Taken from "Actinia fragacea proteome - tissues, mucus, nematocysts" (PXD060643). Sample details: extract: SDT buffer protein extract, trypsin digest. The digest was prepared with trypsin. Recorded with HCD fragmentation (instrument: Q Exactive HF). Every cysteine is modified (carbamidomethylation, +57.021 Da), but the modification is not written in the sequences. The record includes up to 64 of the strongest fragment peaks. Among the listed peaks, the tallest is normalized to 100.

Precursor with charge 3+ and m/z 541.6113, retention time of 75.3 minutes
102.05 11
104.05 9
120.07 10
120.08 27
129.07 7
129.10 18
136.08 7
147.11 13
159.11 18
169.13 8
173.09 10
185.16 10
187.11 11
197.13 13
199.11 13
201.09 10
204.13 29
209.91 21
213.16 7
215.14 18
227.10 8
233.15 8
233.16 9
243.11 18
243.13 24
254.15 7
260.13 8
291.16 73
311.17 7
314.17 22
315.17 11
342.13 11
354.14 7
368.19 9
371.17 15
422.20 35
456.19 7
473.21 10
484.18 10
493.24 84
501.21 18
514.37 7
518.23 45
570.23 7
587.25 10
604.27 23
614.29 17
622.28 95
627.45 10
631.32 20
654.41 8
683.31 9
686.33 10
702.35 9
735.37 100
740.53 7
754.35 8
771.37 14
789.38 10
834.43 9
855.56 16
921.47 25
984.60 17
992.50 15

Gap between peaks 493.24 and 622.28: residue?
The gap equals 129.04 and corresponds to glutamate (E), which has a residue mass of 129.04.

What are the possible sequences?
AGNQFIASVLEAMSGK
Probability: 0.99

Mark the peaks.
102.05: immonium E; 104.05: immonium M; 120.08: immonium F; 129.07: b2+; 129.10: y1-H2O+; 147.11: y1+; 173.09: int(EA-CO); 185.16: int(VL-CO); 187.11: y2-NH3+; 201.09: int(EA); 204.13: y2+; 213.16: int(VL); 215.14: int(LE-CO); 243.11: b3+; 243.13: int(LE); 291.16: y3+; 314.17: int(LEA); 354.14: b4-NH3+; 368.19: y7++; 371.17: b4+; 422.20: y4+; 493.24: y5+; 501.21: b5-NH3+; 518.23: b5+; 604.27: y6-H2O+; 614.29: b6-NH3+; 622.28: y6+; 631.32: b6+; 702.35: b7+; 735.37: y7+; 771.37: b8-H2O+; 789.38: b8+; 834.43: y8+; 921.47: y9+; 992.50: y10+

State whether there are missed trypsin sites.
None were missed.

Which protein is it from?
Malate dehydrogenase (LOC116287870, A0A6P8H4G2, Actinia tenebrosa), residues 259 to 274.

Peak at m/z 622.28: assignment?
Peak m/z 622.28 -> y6+: the last 6 residues (EAMSGK), charge 1+.